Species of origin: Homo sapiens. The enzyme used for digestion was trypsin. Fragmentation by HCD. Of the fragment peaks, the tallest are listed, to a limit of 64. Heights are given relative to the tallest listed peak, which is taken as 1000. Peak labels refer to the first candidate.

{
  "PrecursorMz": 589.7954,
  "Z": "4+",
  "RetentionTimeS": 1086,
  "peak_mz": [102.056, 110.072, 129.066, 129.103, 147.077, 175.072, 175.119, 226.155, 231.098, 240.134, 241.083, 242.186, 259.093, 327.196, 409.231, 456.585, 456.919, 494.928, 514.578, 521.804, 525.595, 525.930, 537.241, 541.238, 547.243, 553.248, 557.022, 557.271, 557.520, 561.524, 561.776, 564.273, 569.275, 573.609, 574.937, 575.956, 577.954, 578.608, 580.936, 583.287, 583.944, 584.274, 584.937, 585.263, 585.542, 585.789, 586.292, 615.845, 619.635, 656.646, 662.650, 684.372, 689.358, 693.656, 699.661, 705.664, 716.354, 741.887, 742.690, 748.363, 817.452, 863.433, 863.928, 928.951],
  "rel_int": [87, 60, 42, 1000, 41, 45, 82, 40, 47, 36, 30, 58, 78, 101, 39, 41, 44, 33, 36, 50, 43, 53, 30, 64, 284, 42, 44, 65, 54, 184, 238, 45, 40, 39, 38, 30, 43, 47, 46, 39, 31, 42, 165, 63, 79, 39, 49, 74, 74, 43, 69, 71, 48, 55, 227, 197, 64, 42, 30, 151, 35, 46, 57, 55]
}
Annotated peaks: 102.056: E immonium, 110.072: H immonium, 175.119: y_1, 242.186: b_2, 409.231: y_6++, 456.585: y_11+++, 456.919: y_11+++ isotope, 494.928: y_12+++, 521.804: y_8++, 561.524: y_18++++, 561.776: y_18++++ isotope, 575.956: y_14+++, 585.542: parent-NH3++++, 585.789: parent-NH3++++ isotope, 615.845: y_10++, 619.635: y_15+++, 662.650: y_16+++, 684.372: y_11++, 689.358: y_5, 705.664: y_17+++, 741.887: y_12++, 748.363: y_18+++, 817.452: y_6, 863.433: y_14++, 863.928: y_14++ isotope, 928.951: y_15++
First choice: IKEEMNEDHSTPKKEKQER
Probability: 99%
Mods: none
Molecular formula: C97H162N30O36S
Monoisotopic mass: 2355.1489 Da
Bonds covered: 12 of 18
Measured neutral mass: 2355.152 Da